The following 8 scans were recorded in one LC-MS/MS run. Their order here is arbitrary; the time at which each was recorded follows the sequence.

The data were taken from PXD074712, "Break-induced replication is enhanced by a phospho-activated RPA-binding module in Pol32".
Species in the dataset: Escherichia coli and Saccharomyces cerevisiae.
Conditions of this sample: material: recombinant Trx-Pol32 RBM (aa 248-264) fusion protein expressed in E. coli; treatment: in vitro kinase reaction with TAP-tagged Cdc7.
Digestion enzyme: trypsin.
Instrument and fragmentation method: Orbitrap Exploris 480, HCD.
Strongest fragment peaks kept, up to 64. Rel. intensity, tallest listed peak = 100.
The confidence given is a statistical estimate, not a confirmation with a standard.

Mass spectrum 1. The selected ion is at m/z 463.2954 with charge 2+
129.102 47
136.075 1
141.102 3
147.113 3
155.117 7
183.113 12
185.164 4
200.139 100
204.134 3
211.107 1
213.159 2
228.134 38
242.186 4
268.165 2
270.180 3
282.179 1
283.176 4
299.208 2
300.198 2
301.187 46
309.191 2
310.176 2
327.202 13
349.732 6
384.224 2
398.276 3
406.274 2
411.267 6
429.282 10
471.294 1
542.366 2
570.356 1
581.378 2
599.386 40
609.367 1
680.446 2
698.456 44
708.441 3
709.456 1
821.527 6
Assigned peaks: 129.102 y1-H2O; 147.113 y1; 185.164 int(LV-CO); 200.139 a2; 204.134 y2; 211.107 b2-NH3; 213.159 int(LV); 228.134 b2; 242.186 int(IK); 270.180 int(LVG); 283.176 y3-H2O; 299.208 a3; 300.198 y6²⁺; 301.187 y3; 309.191 b3-H2O; 310.176 b3-NH3; 327.202 b3; 349.732 y7²⁺; 384.224 b4; 398.276 int(VGIK); 406.274 y8²⁺; 429.282 y4; 542.366 y5; 599.386 y6; 698.456 y7
Ranked matches:
1) NLVGIKPGK: 99%
Recorded at 19.4 min

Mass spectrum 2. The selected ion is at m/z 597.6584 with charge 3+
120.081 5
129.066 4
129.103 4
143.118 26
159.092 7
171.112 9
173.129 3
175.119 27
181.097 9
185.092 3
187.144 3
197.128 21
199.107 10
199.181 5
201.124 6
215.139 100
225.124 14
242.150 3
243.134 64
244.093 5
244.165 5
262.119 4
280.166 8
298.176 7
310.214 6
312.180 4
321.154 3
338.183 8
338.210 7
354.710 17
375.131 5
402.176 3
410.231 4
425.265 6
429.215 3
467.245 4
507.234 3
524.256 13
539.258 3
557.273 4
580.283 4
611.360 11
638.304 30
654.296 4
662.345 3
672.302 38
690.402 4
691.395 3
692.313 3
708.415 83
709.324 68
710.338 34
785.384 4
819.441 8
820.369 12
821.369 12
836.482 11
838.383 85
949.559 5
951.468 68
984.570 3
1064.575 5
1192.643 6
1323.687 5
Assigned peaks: 143.118 a2; 171.112 b2; 175.119 y1; 244.093 int(GAD); 280.166 int(PTV-H2O); 298.176 int(PTV); 312.180 y2; 354.710 y6²⁺; 375.131 int(MGAD); 410.231 y7-NH3²⁺; 425.265 y3; 429.215 int(PTVM); 557.273 int(PTVMGA); 611.360 y5; 662.345 y12²⁺; 690.402 y6-H2O; 691.395 y6-NH3; 708.415 y6; 819.441 y7-NH3; 836.482 y7; 949.559 y8; 1064.575 y9; 1192.643 y11; 1323.687 y12
Ranked matches:
1) GIPTVMGADIQPSVLHR: 99%
Recorded at 39.2 min

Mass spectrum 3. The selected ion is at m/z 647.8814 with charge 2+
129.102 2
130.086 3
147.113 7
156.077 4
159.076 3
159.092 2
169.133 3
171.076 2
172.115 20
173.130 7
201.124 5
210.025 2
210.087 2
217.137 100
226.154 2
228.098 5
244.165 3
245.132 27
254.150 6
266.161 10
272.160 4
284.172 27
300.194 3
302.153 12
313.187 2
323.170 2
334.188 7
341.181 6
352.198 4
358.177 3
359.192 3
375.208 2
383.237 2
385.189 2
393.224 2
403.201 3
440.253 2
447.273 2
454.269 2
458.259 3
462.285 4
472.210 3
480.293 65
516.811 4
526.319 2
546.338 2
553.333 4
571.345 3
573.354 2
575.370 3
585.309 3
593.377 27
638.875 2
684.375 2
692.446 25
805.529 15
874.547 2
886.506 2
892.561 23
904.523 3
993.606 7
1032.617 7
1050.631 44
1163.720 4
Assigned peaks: 129.102 y1-H2O; 130.086 y1-NH3; 147.113 y1; 159.076 int(GT); 173.130 int(SL-CO); 201.124 int(SL); 217.137 a2; 245.132 b2; 254.150 int(LGT-H2O); 266.161 y2-H2O; 272.160 int(LGT); 284.172 y2; 300.194 int(SLV); 302.153 b3; 334.188 int(PVH); 359.192 int(LGTS); 375.208 a4; 383.237 y3; 385.189 b4-H2O; 403.201 b4; 447.273 int(LPVH); 462.285 y4-H2O; 480.293 y4; 516.811 y10-H2O²⁺; 573.354 y11-H2O²⁺; 585.309 b6-H2O; 593.377 y5; 638.875 prec-H2O²⁺; 684.375 b7-H2O; 692.446 y6; 805.529 y7; 874.547 y8-H2O; 892.561 y8; 993.606 y9; 1032.617 y10-H2O; 1050.631 y10; 1163.720 y11
Ranked matches:
1) MLGTSLVLPVHK: 99%
Recorded at 37.0 min

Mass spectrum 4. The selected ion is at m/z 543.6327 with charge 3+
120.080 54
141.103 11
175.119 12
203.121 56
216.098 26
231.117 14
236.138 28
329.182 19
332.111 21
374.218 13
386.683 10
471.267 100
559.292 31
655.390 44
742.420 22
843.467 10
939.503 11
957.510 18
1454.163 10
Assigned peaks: 175.119 y1; 203.121 a2; 216.098 int(TN); 231.117 b2; 236.138 y4²⁺; 329.182 int(TNL); 374.218 y3; 471.267 y4; 559.292 b5; 655.390 y6; 742.420 y7; 843.467 y8; 939.503 y9-H2O; 957.510 y9
Ranked matches:
1) MVTNLINTSIAPAQR: 99%
Recorded at 38.4 min

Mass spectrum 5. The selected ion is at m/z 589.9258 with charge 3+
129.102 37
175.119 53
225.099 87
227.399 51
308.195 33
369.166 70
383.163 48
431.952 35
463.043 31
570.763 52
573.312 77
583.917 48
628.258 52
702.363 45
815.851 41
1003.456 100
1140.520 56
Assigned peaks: 175.119 y1; 225.099 b2; 383.163 b6²⁺; 570.763 y10²⁺; 573.312 y5; 583.917 prec-H2O³⁺; 628.258 b5; 702.363 y6; 815.851 y14²⁺; 1003.456 y9; 1140.520 y10
Ranked matches:
1) HSHEHHADDEPCVVR: 99%
Recorded at 13.7 min

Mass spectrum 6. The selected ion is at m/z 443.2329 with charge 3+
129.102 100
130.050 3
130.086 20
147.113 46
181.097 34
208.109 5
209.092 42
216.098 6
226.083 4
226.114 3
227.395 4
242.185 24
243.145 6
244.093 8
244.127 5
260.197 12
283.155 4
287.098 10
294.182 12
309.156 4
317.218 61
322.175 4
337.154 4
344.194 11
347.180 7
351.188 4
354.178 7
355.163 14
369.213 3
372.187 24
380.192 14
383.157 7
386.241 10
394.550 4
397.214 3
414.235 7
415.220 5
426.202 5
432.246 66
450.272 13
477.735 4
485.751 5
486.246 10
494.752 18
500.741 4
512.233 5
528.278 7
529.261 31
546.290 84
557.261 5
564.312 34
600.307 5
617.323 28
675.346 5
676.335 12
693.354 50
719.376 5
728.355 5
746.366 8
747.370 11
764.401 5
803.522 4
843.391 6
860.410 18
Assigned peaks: 129.102 y1-H2O; 130.086 y1-NH3; 147.113 y1; 208.109 y4-NH3²⁺; 209.092 b2-H2O; 216.098 int(NE-CO); 226.083 int(NE-H2O); 242.185 y2-H2O; 243.145 int(KN); 244.093 int(NE); 260.197 y2; 283.155 b5-NH3²⁺; 287.098 int(NN(+0.98)G); 317.218 y3; 322.175 b3-H2O; 347.180 b6-H2O²⁺; 354.178 int(KNE-H2O); 372.187 int(KNE); 414.235 y4-H2O; 415.220 y4-NH3; 432.246 y4; 450.272 b4-H2O; 485.751 y9-H2O²⁺; 486.246 y9-NH3²⁺; 494.752 y9²⁺; 529.261 y5-NH3; 546.290 y5; 564.312 b5-H2O; 617.323 y6; 693.354 b6-H2O; 728.355 y7-H2O; 746.366 y7; 764.401 b7-H2O; 843.391 y8-NH3; 860.410 y8
Ranked matches:
1) EPIKNEANN(+0.98)GLK: 99%
Recorded at 16.7 min

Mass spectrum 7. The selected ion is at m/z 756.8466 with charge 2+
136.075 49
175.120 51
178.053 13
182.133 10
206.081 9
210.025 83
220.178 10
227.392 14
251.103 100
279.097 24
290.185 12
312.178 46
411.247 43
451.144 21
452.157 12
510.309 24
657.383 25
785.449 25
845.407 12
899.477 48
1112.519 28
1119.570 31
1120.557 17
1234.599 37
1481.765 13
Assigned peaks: 136.075 immonium Y; 175.120 y1; 251.103 a2; 279.097 b2; 312.178 y2; 411.247 y3; 451.144 b4; 510.309 y4; 657.383 y5; 785.449 y6; 899.477 y7; 1119.570 y9; 1234.599 y10
Ranked matches:
1) DYDGYNQFVVHR: 99%
Recorded at 30.5 min

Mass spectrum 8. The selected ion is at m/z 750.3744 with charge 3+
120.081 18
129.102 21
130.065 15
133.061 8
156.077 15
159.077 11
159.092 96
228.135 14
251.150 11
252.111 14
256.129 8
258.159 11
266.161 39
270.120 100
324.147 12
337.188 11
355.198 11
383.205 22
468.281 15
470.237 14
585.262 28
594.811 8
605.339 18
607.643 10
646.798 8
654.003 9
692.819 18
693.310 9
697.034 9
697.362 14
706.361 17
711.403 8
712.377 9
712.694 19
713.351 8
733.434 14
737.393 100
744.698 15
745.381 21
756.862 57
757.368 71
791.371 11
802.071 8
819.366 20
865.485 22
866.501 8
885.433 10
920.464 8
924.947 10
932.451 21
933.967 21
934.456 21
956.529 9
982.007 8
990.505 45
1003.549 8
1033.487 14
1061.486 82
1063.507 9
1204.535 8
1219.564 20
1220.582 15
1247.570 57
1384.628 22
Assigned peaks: 120.081 immonium F; 133.061 y1; 159.077 int(AS); 159.092 immonium W; 251.150 int(LH); 252.111 y2-H2O; 256.129 int(PAS); 258.159 b2; 266.161 int(HK); 270.120 y2; 324.147 int(WH); 355.198 int(PASV); 383.205 y3; 468.281 int(PASVL); 470.237 b4; 585.262 b5; 594.811 y10²⁺; 605.339 int(PASVLH); 692.819 b11²⁺; 737.393 y7; 744.698 prec-NH3³⁺; 756.862 b12²⁺; 757.368 b12²⁺ M+1; 791.371 a7; 819.366 b7; 865.485 y8; 924.947 b16-H2O²⁺; 932.451 b8; 933.967 b16²⁺; 990.505 b17²⁺; 1061.486 b9; 1247.570 b10; 1384.628 b11
Ranked matches:
1) RTPDDSFLEWHKPASVLHN: 99%
Recorded at 31.6 min